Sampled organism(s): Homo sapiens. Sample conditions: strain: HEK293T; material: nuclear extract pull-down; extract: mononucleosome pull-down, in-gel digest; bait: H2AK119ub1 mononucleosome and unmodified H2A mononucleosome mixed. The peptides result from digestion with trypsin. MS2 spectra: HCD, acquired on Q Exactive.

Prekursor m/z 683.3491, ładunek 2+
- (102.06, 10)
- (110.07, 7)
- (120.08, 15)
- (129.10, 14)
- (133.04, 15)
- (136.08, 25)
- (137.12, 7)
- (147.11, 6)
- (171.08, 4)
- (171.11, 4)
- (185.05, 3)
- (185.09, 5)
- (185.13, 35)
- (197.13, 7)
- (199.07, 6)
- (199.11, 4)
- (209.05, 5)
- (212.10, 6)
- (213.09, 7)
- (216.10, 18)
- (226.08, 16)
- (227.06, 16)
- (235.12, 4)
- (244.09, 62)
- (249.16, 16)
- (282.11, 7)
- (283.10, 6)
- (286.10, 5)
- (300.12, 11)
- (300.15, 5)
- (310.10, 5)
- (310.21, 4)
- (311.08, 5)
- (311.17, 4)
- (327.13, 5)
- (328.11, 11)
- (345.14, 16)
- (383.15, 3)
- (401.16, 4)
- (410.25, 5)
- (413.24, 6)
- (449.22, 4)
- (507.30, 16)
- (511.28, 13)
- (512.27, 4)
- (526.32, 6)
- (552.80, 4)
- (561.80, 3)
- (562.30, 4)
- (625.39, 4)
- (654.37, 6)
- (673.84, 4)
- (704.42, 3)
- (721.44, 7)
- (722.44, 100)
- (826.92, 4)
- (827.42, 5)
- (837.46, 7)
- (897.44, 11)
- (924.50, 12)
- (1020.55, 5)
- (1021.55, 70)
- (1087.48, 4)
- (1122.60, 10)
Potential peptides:
1) NETPSDPVIIDR(+10) | almost certain
Theoretical neutral mass: 1364.6811 Da
Precursor neutral mass: 1364.684 Da
Stretches of unproven order: N1-E2
Ion assignments: 102.06 = immonium E | 171.11 = internal TP-CO | 185.09 = internal PS | 185.13 = y1 | 197.13 = internal PV | 199.11 = internal TP | 213.09 = internal DP | 216.10 = a2 | 226.08 = b2-H2O | 227.06 = b2-NH3 | 244.09 = b2 | 282.11 = internal PSD-H2O | 300.12 = internal PSD | 300.15 = y2 | 310.21 = internal PVI | 327.13 = b3-H2O | 328.11 = b3-NH3 | 345.14 = b3 | 401.16 = internal TPSD | 413.24 = y3 | 511.28 = y9^2 | 526.32 = y4 | 552.80 = y10-H2O^2 | 561.80 = y10^2 | 562.30 = y10^2 M+1 | 625.39 = y5 | 722.44 = y6 | 837.46 = y7 | 924.50 = y8 | 1021.55 = y9 | 1122.60 = y10